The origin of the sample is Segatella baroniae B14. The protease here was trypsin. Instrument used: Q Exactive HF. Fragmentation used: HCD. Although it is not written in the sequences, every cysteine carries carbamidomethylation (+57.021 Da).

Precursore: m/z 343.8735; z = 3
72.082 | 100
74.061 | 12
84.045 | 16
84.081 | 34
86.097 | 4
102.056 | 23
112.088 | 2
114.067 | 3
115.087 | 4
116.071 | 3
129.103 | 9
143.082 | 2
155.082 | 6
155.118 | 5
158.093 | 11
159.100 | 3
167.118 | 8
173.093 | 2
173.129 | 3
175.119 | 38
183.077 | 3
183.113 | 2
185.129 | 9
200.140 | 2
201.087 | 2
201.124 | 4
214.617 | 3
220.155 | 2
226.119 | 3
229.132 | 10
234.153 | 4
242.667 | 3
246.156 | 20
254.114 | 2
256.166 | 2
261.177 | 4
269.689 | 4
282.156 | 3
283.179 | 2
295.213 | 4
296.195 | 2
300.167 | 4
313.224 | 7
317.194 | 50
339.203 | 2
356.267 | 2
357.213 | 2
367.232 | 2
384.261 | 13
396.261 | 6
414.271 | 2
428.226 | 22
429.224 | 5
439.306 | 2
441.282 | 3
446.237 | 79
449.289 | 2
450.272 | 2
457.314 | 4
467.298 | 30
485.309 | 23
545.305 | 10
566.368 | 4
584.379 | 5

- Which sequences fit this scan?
  KALATVEAAR (99%)

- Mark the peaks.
  y1: 175.119
y2: 246.156
y3: 317.194
y3++: 159.100
y4: 446.237
y5: 545.305
b2: 200.140
b3: 313.224
b4: 384.261
b5: 485.309
b6: 584.379
b7++: 357.213
y1-NH3: 158.093
y2-NH3: 229.132
y3-NH3: 300.167
y4-H2O: 428.226
y4-H2O++: 214.617
b2-NH3: 183.113
b3-H2O: 295.213
b3-NH3: 296.195
b4-NH3: 367.232
b5-H2O: 467.298
b5-H2O++: 234.153
b6-H2O: 566.368
a4: 356.267
a5: 457.314
int AA-CO: 115.087
int AA: 143.082
int AT-H2O: 155.082
int AT: 173.093
int TV-CO: 173.129
int EA-H2O: 183.077
int AL: 185.129
int EA: 201.087
int TV: 201.124
int ALA: 256.166
immonium V: 72.082
immonium T: 74.061
immonium E-H2O: 84.045
immonium K-NH3: 84.081
immonium L/I: 86.097
immonium E: 102.056
immonium R-NH3: 112.088